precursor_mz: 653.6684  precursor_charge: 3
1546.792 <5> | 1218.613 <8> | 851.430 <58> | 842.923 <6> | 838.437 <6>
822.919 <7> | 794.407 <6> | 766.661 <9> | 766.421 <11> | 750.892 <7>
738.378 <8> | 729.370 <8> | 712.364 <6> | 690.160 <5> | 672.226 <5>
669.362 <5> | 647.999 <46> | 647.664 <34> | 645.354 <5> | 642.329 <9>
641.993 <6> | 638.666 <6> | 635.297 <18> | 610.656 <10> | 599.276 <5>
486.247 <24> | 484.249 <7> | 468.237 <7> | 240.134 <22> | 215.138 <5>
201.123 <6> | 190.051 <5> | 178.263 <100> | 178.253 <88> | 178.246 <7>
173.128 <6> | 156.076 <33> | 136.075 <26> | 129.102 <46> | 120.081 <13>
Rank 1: EKGGSYLGREVALDLSQH
Confidence: confident
Alternative assignments: none close
PTMs: none
Elemental formula: C84H135N25O29
Precursor error: -1.2 ppm
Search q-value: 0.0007
Neutral mass: 1957.983 Da
Fragment annotation:
1546.792 <5> (unknown) | 1218.613 <8> (unknown) | 851.430 <58> (y16^2) | 842.923 <6> (y16-NH3^2) | 838.437 <6> (b16^2)
822.919 <7> (y15^2) | 794.407 <6> (y14^2) | 766.661 <9> (unknown) | 766.421 <11> (unknown) | 750.892 <7> (y13^2)
738.378 <8> (b14^2) | 729.370 <8> (b14-H2O^2) | 712.364 <6> (y6) | 690.160 <5> (unknown) | 672.226 <5> (unknown)
669.362 <5> (y12^2) | 647.999 <46> (prec-NH3^3) | 647.664 <34> (prec-H2O^3) | 645.354 <5> (unknown) | 642.329 <9> (unknown)
641.993 <6> (unknown) | 638.666 <6> (unknown) | 635.297 <18> (unknown) | 610.656 <10> (y17^3) | 599.276 <5> (y5)
486.247 <24> (unknown) | 484.249 <7> (y4) | 468.237 <7> (unknown) | 240.134 <22> (b2-H2O) | 215.138 <5> (unknown)
201.123 <6> (int. LS) | 190.051 <5> (unknown) | 178.263 <100> (unknown) | 178.253 <88> (unknown) | 178.246 <7> (unknown)
173.128 <6> (int. LS-CO) | 156.076 <33> (y1) | 136.075 <26> (Y immonium) | 129.102 <46> (unknown) | 120.081 <13> (unknown)

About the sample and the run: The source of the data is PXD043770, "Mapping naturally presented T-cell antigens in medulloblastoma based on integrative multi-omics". Sample source (organism): Homo sapiens. No protease step here; the peptides were measured undigested. Spectra from Orbitrap Fusion Lumos, fragmentation method HCD.